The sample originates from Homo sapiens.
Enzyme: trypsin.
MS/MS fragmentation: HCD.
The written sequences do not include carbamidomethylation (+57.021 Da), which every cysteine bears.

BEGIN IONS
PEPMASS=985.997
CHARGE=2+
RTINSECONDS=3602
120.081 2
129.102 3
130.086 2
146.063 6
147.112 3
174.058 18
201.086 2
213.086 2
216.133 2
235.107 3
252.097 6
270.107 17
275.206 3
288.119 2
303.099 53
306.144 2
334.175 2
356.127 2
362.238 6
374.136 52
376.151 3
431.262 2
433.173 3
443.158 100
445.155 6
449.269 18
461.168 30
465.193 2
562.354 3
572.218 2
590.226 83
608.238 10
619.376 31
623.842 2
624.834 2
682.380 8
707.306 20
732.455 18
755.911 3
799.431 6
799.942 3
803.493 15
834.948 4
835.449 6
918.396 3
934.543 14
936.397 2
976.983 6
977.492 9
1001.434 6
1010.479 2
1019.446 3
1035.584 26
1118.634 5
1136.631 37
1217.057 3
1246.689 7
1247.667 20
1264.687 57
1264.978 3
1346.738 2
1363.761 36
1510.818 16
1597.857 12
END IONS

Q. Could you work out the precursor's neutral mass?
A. Using (m/z − 1.00728) × 2, the mass is 1969.979 Da.

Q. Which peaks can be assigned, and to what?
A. 147.112 = y1+ | 275.206 = y2+ | 362.238 = y3+ | 449.269 = y4+ | 562.354 = y5+ | 619.376 = y6+ | 732.455 = y7+ | 803.493 = y8+ | 934.543 = y9+ | 1035.584 = y10+ | 1136.631 = y11+ | 1264.687 = y12+ | 1363.761 = y13+ | 682.380 = y13++ | 1510.818 = y14+ | 755.911 = y14++ | 1597.857 = y15+ | 799.431 = y15++ | 834.948 = y16++ | 174.058 = b1+ | 303.099 = b2+ | 374.136 = b3+ | 461.168 = b4+ | 608.238 = b5+ | 707.306 = b6+ | 936.397 = b8+ | 129.102 = y1-H2O+ | 130.086 = y1-NH3+ | 431.262 = y4-H2O+ | 1246.689 = y12-H2O+ | 1247.667 = y12-NH3+ | 623.842 = y12-H2O++ | 1346.738 = y13-NH3+ | 356.127 = b3-H2O+ | 443.158 = b4-H2O+ | 590.226 = b5-H2O+ | 918.396 = b8-H2O+ | 1019.446 = b9-H2O+ | 146.063 = a1+ | 433.173 = a4+ | 976.983 = p-H2O++ | 977.492 = p-NH3++ | 201.086 = EA internal | 216.133 = SK internal | 235.107 = SF internal | 270.107 = EAS-H2O internal | 288.119 = EAS internal | 306.144 = ASF internal | 334.175 = SFV internal | 120.081 = imm(F) | 835.449 = y16++ M+1

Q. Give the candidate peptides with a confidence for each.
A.
1) [Acetyl]-MEASFVQTTMALGLSSKK, confident, 99%